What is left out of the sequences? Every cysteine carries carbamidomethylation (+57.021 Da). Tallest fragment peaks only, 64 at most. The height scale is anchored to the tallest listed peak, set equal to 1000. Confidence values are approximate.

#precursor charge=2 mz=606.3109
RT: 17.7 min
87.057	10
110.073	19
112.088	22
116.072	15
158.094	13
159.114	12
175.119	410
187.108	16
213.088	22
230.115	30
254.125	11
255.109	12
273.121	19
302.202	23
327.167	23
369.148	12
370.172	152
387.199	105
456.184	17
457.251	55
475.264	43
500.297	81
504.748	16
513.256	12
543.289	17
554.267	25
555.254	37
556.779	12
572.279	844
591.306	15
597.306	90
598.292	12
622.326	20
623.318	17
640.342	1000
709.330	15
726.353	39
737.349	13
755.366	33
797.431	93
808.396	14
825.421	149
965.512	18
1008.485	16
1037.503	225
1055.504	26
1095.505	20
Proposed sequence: VSNRDPGVPDR
Posterior probability: 0.99
Other contenders: none
PTMs: none
Chemical formula: C49H82N18O18
Calculated monoisotopic mass: 1210.6054 Da
Error: +1.5 ppm
Explained intensity: 90%
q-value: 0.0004
Neutral mass: 1210.607 Da
Order taken from the database: N3-R4, P9-D10
Peak assignments: y1 +R 175.12, y3 +PD 387.20, y5 +GV 543.29, y6 +P 640.34, y7 +D 755.37, y9²⁺ +NR 513.26, y10²⁺ +S 556.78, b2 +VS 187.11, b4 +NR 457.25, b5 +D 572.28, b7 +PG 726.35, b8 +V 825.42, b10 +PD 1037.50, y1-NH3 158.09, y2-NH3 273.12, y3-NH3 370.17, y6-H2O 622.33, y6-NH3 623.32, y9-NH3 1008.49, y9-NH3²⁺ 504.75, b5-H2O 554.27, b5-NH3 555.25, b7-NH3 709.33, b8-NH3 808.40, a2 159.11, a8 797.43, parent-H2O²⁺ 597.31, int. DP 213.09, immonium N 87.06, immonium R-NH3 112.09

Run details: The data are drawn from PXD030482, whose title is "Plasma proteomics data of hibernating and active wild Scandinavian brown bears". The sample was sourced from Ursus arctos arctos. Experimental condition: material: blood plasma (EDTA); extract: 50K MWCO filter permeate. Protease: trypsin. Fragment spectra were generated by HCD and measured on Q Exactive HF.